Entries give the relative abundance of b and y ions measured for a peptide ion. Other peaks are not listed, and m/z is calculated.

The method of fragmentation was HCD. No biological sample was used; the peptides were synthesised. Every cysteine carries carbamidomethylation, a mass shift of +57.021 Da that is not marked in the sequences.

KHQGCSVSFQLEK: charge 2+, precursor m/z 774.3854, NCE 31
147.113=0.168[y1] 266.161=0.326[b2] 276.155=0.181[y2] 376.203=0.092[y6²⁺] 389.239=0.176[y3] 394.220=0.144[b3] 442.706=0.030[b8²⁺] 451.241=0.021[b4] 516.240=0.048[b9²⁺] 517.298=0.083[y4]
580.269=0.252[b10²⁺] 611.272=0.023[b5] 636.811=0.133[b11²⁺] 641.808=0.034[y11²⁺] 664.366=0.083[y5] 698.304=0.025[b6] 701.333=0.170[b12²⁺] 710.338=1.000[y12²⁺] 751.398=0.223[y6] 797.372=0.107[b7]
850.467=0.040[y7] 884.404=0.042[b8] 937.499=0.070[y8] 1031.473=0.137[b9] 1097.530=0.061[y9] 1154.551=0.427[y10] 1159.531=0.129[b10] 1272.615=0.135[b11] 1282.610=0.385[y11] 1401.658=0.059[b12]
1419.669=0.059[y12]

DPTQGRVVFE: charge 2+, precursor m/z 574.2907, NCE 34
148.060=0.649[y1] 213.087=0.353[b2] 295.129=1.000[y2] 314.135=0.265[b3] 328.162=0.143[b6²⁺] 377.696=0.205[b7²⁺] 394.197=0.020[y3] 417.727=0.018[y7²⁺] 427.230=0.117[b8²⁺] 442.193=0.043[b4]
468.251=0.016[y8²⁺] 493.266=0.006[y4] 499.215=0.006[b5] 500.764=0.035[b9²⁺] 516.777=0.138[y9²⁺] 649.367=0.041[y5] 655.316=0.099[b6] 706.388=0.684[y6] 754.384=0.198[b7] 834.447=0.523[y7]
853.453=0.333[b8] 935.495=0.438[y8] 1000.521=0.053[b9] 1032.547=0.014[y9]

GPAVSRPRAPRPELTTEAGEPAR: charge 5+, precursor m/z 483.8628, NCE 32
155.081=0.035[b2] 172.108=0.201[y3²⁺] 175.119=0.252[y1] 226.119=0.049[b3] 246.156=0.181[y2] 343.209=0.997[y3] 411.241=0.033[b8²⁺] 457.925=0.042[b13³⁺] 472.251=0.078[y4] 495.620=0.048[b14³⁺]
529.273=0.272[y5] 562.985=0.233[b16³⁺] 605.999=1.000[b17³⁺] 629.678=0.345[b18³⁺] 648.685=0.517[b19³⁺] 691.699=0.088[b20³⁺] 908.495=0.062[b17²⁺]

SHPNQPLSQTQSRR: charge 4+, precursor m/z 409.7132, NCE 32
175.119=0.106[y1] 218.601=0.039[b4²⁺] 225.098=0.282[b2] 273.659=0.005[y4²⁺] 282.630=0.046[b5²⁺] 322.151=0.017[b3] 324.183=0.053[y5²⁺] 331.156=0.024[b6²⁺] 331.220=0.004[y2] 358.200=0.058[y9³⁺]
388.212=0.094[y6²⁺] 418.252=0.012[y3] 431.728=1.000[y7²⁺] 436.194=0.131[b4] 471.252=0.004[y12³⁺] 488.270=0.355[y8²⁺] 536.797=0.583[y9²⁺] 546.311=0.008[y4] 564.253=0.264[b5] 647.358=0.024[y5]
657.847=0.015[y11²⁺] 775.417=0.004[y6] 862.449=0.010[y7]

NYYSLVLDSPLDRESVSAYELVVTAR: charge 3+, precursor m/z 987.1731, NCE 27
175.119=0.109[y1] 246.156=0.079[y2] 273.174=0.058[y5²⁺] 278.114=0.619[b2] 347.204=0.141[y3] 441.177=0.646[b3] 446.272=0.234[y4] 528.209=0.221[b4] 545.341=0.188[y5] 641.293=0.174[b5]
658.425=0.167[y6] 712.375=0.043[y13²⁺] 740.361=0.282[b6] 787.467=0.210[y7] 790.426=0.236[y14²⁺] 833.410=0.023[b14²⁺] 847.939=0.017[y15²⁺] 853.445=0.062[b7] 926.460=0.051[b16²⁺] 950.531=0.330[y8]
953.007=0.228[y17²⁺] 968.472=0.051[b8] 969.976=0.026[b17²⁺] 996.523=0.777[y18²⁺] 1005.494=0.016[b18²⁺] 1021.568=0.172[y9] 1054.037=0.590[y19²⁺] 1108.600=0.360[y10] 1110.579=1.000[y20²⁺] 1152.557=0.039[b10]
1160.113=0.691[y21²⁺] 1207.668=0.071[y11] 1216.655=0.177[y22²⁺] 1260.171=0.470[y23²⁺] 1265.641=0.015[b11] 1294.700=0.052[y12] 1341.703=0.285[y24²⁺] 1423.743=0.038[y13] 1851.912=0.018[b16]

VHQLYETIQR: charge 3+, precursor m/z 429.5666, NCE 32
175.119=0.299[y1] 208.634=0.028[y3²⁺] 237.135=0.564[b2] 259.158=0.018[y4²⁺] 303.178=0.650[y2] 365.193=1.000[b3] 405.211=0.033[y6²⁺] 416.262=0.465[y3] 436.219=0.010[b7²⁺] 478.277=0.611[b4]
517.309=0.884[y4] 641.341=0.150[b5] 646.352=0.446[y5] 770.383=0.061[b6] 809.415=0.023[y6] 871.431=0.016[b7]

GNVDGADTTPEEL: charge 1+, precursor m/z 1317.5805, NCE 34
132.102=0.060[y1] 172.072=0.234[b2] 261.145=0.074[y2] 271.140=0.150[b3] 386.167=0.111[b4] 390.187=0.065[y3] 443.188=0.041[b5] 487.240=1.000[y4] 514.226=0.157[b6] 588.288=0.183[y5]
629.253=0.052[b7] 730.300=0.072[b8] 831.348=0.084[b9]

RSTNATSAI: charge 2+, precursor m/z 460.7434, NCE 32
132.102=0.995[y1] 203.139=0.536[y2] 230.119=0.081[b4²⁺] 244.140=0.017[b2] 265.638=0.197[b5²⁺] 290.171=0.055[y3] 316.162=0.081[b6²⁺] 345.188=0.042[b3] 459.231=0.765[b4] 530.268=0.685[b5]
631.316=0.433[b6] 718.348=1.000[b7] 789.385=0.979[b8]

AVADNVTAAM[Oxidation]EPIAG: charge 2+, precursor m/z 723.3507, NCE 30
147.076=0.448[y2] 171.113=0.649[b2] 242.150=0.203[b3] 260.160=0.098[y3] 357.177=0.088[b4] 357.213=1.000[y4] 471.220=0.295[b5] 486.256=0.107[y5] 570.288=0.706[b6] 633.291=0.086[y6]
671.336=0.286[b7] 704.328=0.088[y7] 742.373=0.280[b8] 813.410=0.344[b9] 960.445=0.223[b10] 1089.488=0.866[b11]

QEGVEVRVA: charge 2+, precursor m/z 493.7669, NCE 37
189.123=0.038[y2] 258.108=0.073[b2] 315.130=0.028[b3] 336.706=0.009[y6²⁺] 345.224=0.183[y3] 399.709=0.032[b7²⁺] 444.293=0.654[y4] 449.243=0.075[b8²⁺] 543.241=0.007[b5] 573.336=1.000[y5]
672.404=0.121[y6] 729.425=0.922[y7] 858.468=0.176[y8]

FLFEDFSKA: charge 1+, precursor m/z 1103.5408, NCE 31
218.150=0.320[y2] 261.160=1.000[b2] 305.182=0.401[y3] 408.228=0.429[b3] 452.250=0.754[y4] 567.277=0.388[y5] 652.298=0.815[b5] 843.388=0.574[y7]

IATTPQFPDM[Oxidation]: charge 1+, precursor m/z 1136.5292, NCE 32
166.053=0.064[y1] 185.128=0.044[b2] 281.080=0.134[y2] 286.176=0.027[b3] 378.133=1.000[y3] 387.224=0.038[b4] 484.277=0.008[b5] 525.201=0.608[y4] 612.335=0.029[b6] 750.313=0.315[y6]
759.404=0.035[b7] 851.360=0.021[y7]

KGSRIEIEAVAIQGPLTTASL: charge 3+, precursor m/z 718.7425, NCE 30
132.102=0.315[y1] 219.134=0.718[y2] 290.171=0.081[y3] 336.195=0.025[b6²⁺] 391.219=0.039[y4] 392.737=0.050[b7²⁺] 457.259=0.117[b8²⁺] 492.266=0.065[y5] 492.777=0.428[b9²⁺] 542.311=0.497[b10²⁺]
577.830=0.935[b11²⁺] 634.372=0.410[b12²⁺] 671.383=0.038[b6] 698.401=0.463[b13²⁺] 702.403=0.029[y7] 726.912=1.000[b14²⁺] 759.425=0.087[y8] 775.438=0.077[b15²⁺] 784.468=0.053[b7] 831.981=0.201[b16²⁺]
882.504=0.088[b17²⁺] 887.483=0.051[y9] 913.510=0.064[b8] 933.028=0.033[b18²⁺] 968.547=0.097[b19²⁺] 984.547=0.125[b9] 1012.063=0.051[b20²⁺] 1071.604=0.021[y11] 1083.616=0.122[b10] 1154.653=0.194[b11]
1267.737=0.107[b12] 1395.795=0.044[b13] 1452.817=0.031[b14]

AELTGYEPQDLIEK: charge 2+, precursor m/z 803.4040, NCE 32
147.113=0.279[y1] 201.087=0.823[b2] 276.155=0.130[y2] 314.171=0.191[b3] 389.239=0.072[y3] 415.219=0.087[b4] 502.324=0.175[y4] 617.350=0.149[y5] 842.462=1.000[y7] 971.504=0.208[y8]
1134.568=0.153[y9] 1191.589=0.360[y10] 1292.637=0.298[y11]